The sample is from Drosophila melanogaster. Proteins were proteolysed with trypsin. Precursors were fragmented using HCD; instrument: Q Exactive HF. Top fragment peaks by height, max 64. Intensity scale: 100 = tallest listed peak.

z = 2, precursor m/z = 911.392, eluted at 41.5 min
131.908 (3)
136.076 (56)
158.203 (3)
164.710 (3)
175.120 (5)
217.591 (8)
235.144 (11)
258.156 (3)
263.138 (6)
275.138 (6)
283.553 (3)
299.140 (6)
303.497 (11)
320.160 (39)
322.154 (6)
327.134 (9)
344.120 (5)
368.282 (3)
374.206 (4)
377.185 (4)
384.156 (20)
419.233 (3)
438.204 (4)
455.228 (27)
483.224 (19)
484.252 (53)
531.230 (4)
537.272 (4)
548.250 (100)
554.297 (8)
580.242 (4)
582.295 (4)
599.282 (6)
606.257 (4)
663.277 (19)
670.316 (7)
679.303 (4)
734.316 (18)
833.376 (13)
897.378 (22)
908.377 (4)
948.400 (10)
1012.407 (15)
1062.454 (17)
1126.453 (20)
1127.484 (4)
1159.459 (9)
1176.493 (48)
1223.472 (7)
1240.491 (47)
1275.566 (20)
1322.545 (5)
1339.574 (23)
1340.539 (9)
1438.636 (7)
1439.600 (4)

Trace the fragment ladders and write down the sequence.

Converting the precursor at m/z 911.392 (2+) to neutral mass gives 1820.769 Da.

y series, read from the C-terminus, beginning at water plus a proton (19.018):
y1 175.120: +156.102 = R
y2 322.154: +147.034 = M(+15.99)
y4 548.250: +226.096 = a gap that fits E + P (order open)
y5 663.277: +115.027 = D
y6 734.316: +71.039 = A
y7 897.378: +163.062 = Y
y8 1012.407: +115.029 = D
y9 1126.453: +114.046 = N
y10 1240.491: +114.038 = N
From the last y ion to the intact peptide (MH+): 581.29 = an unresolved gap

b ions read from the N-terminal end; the starting point is a proton (1.007):
b ion 320.160: +319.153 = a gap that fits R + Y (order open)
b ion 483.224: +163.064 = Y
b ion 582.295: +99.071 = V

Sequence with mass gaps: <gap 319.153>YVNNDYAD<gap 226.096>M[+15.9949]R.

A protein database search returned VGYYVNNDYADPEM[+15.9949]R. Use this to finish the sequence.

319.153 Da is VGY, whose residues add up to 319.153.
226.096 Da is PE, whose residues add up to 226.095.
Calculated mass 1820.768 Da; observed 1820.769 Da.

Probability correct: 0.99
Assigned peaks: 136.076 [Y immonium]; 175.120 [y1]; 235.144 [internal-YV-CO]; 258.156 [y2-CH4SO]; 263.138 [internal-YV]; 299.140 [internal-YY-CO]; 320.160 [b3]; 322.154 [y2]; 327.134 [internal-YY]; 344.120 [internal-NND]; 377.185 [internal-YVN]; 384.156 [internal-GYY]; 455.228 [a4]; 483.224 [b4]; 484.252 [y4-CH4SO]; 548.250 [y4]; 554.297 [a5]; 582.295 [b5]; 599.282 [y5-CH4SO]; 663.277 [y5]; 670.316 [y6-CH4SO]; 679.303 [b6-NH3]; 734.316 [y6]; 833.376 [y7-CH4SO]; 897.378 [y7]; 908.377 [b8-NH3]; 1012.407 [y8]; 1062.454 [y9-CH4SO]; 1126.453 [y9]; 1176.493 [y10-CH4SO]; 1223.472 [y10-NH3]; 1240.491 [y10]; 1275.566 [y11-CH4SO]